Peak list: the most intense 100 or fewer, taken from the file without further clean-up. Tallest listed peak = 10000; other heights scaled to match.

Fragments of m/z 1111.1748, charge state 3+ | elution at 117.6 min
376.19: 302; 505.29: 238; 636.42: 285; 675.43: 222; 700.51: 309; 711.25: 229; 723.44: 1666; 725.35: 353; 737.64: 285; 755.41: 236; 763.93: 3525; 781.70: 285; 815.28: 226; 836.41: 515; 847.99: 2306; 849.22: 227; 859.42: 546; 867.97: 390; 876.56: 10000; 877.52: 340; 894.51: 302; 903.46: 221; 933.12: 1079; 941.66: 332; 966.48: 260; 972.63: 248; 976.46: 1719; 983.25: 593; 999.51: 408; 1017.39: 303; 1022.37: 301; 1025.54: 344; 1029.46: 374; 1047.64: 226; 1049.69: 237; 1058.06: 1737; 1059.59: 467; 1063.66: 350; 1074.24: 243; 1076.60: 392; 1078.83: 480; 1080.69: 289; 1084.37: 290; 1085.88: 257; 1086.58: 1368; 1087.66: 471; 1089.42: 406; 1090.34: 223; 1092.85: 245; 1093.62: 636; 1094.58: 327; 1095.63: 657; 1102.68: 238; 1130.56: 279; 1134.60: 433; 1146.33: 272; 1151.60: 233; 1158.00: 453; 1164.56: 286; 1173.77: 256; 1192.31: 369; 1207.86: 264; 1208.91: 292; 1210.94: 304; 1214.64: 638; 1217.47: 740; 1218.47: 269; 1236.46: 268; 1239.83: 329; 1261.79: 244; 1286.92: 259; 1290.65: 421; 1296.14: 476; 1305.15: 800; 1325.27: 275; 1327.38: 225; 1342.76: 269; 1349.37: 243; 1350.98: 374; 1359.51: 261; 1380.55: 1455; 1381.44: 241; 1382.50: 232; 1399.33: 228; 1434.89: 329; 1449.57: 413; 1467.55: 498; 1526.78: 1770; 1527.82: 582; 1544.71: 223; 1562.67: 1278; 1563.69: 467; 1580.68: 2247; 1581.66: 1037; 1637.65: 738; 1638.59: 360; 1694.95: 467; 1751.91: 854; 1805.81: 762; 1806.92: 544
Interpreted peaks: y2+ 505.29, y3+ 636.42, y4+ 723.44, y11++ 763.93, y5+ 836.41, y13++ 847.99, y14++ 876.56, b17++ 903.46, y15++ 933.12, y16++ 976.46, y6+ 999.51, b9+ 1017.39, y17++ 1058.06, b20++ 1059.59, y7+ 1086.58, y7+ isotope 1087.66, y18++ 1093.62, y8+ 1214.64, b11+ 1217.47, b11+ isotope 1218.47, b24++ 1305.15, y9+ 1342.76, b12+ 1380.55, b12+ isotope 1381.44, b13-H2O+ 1449.57, b13+ 1467.55, y11+ 1526.78, y11+ isotope 1527.82, b14-H2O+ 1562.67, b14-H2O+ isotope 1563.69, b14+ 1580.68, b14+ isotope 1581.66, b15+ 1637.65, b15+ isotope 1638.59, y13+ 1694.95, y14+ 1751.91, b17+ 1805.81, b17+ isotope 1806.92
Possible peptides:
  NSM[Oxidation]HVDMADEAYSIGPAPSQQSYLSMEK[TMT6plex], low
  NSMHVDM[Oxidation]ADEAYSIGPAPSQQSYLSMEK[TMT6plex], low
Localization is not certain.
Taxon: Homo sapiens; Measured neutral mass: 3330.503 Da

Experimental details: The sample derives from Homo sapiens. The peptides come from proteins digested with trypsin. Run on Orbitrap Fusion, fragmented with CID. Fragment m/z values are accurate only to about 0.5.